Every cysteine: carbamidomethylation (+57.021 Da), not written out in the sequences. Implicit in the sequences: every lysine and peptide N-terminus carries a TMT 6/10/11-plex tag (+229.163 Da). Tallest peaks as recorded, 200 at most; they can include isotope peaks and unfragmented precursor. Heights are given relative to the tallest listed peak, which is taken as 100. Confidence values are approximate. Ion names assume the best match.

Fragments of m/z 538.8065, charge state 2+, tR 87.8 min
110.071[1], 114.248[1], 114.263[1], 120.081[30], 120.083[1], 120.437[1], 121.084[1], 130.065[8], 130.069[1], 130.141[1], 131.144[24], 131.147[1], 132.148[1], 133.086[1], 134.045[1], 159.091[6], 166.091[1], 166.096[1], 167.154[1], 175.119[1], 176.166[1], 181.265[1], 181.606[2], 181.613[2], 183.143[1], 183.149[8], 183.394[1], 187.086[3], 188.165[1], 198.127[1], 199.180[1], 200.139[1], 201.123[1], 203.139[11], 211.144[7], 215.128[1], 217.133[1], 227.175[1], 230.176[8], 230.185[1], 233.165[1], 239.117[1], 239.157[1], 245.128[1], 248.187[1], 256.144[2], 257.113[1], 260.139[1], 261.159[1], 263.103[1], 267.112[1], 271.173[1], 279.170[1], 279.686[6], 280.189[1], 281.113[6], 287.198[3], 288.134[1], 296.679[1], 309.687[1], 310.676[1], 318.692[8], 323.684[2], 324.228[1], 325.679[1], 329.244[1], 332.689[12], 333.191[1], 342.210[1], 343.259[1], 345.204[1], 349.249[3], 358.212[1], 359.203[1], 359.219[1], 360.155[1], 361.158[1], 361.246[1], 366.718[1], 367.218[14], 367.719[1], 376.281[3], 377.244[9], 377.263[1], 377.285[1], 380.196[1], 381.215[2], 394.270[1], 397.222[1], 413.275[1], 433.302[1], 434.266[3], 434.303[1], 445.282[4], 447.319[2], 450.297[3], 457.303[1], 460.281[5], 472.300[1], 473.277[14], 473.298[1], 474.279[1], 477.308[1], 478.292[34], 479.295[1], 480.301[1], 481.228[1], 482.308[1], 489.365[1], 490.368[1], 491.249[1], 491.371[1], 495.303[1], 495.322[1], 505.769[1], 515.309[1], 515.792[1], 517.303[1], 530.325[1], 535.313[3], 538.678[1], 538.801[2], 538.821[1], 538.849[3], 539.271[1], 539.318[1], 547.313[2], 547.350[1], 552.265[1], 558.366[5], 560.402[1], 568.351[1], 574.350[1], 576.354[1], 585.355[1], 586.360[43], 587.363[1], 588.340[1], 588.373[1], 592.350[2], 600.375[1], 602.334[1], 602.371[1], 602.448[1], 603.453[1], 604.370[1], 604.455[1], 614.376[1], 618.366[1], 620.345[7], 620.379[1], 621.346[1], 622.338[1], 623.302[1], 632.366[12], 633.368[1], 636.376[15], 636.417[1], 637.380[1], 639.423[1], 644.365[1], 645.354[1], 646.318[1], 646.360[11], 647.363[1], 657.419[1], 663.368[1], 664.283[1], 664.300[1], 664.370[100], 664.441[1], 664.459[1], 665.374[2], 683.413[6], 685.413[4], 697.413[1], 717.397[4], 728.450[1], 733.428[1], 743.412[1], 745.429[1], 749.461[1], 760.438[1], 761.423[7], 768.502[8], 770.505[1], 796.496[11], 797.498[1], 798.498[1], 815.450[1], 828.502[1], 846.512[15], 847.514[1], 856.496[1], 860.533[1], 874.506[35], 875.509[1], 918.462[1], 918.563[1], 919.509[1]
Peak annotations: y1 at 134.045; y2 at 281.113; y4 at 491.249; b1 at 287.198; b2 at 473.277; b3 at 586.360; b4 at 683.413; b5 at 796.496; y2-H2O at 263.103; b3-H2O at 568.351; a2 at 445.282; a3 at 558.366; a5 at 768.502; int LPL at 324.228; int PLF at 358.212; imm. F at 120.081; imm. W at 159.091; tag reporter at 130.141; tag reporter at 131.144; tag reporter at 131.147; imm. F 13C at 121.084; tag reporter 13C at 132.148; b2 13C at 474.279; b3 13C at 587.363; b5 13C at 797.498
ID: GWLPLFD (85%)
Elemental formula: C51[13C]4H78N9[15N]O12
Mass error: +7.4 ppm
Explained intensity: 27%
Bond coverage: 6 of 6
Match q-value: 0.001
Source protein: Aspartate aminotransferase (aspC, P00509)
Position in protein: 205-211
Order taken from the database: none

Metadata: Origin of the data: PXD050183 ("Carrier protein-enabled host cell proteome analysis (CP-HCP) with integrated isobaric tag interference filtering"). Sample: Escherichia coli. Recorded for this sample: strain: DH5-alpha; material: cell lysate digest; medium: LB broth. Cleaved with trypsin. The fragmentation method was HCD, and the measurements were made on Orbitrap Fusion.